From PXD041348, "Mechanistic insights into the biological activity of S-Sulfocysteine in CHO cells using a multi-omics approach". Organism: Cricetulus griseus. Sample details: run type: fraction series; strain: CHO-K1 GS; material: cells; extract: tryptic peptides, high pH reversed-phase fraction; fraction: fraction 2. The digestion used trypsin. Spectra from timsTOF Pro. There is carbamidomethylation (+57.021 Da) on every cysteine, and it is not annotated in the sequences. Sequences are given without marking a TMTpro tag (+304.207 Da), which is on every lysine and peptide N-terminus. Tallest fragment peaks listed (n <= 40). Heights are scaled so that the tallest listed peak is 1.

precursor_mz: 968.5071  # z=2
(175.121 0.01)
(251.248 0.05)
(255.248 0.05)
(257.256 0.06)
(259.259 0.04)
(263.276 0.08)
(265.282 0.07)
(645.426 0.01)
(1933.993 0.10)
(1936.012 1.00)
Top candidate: QLVDEFQTPGGVGER (confidence 0.60)
Peak assignments: y1 +R = 175.121, b3 +QLV = 645.426, precursor = 1936.012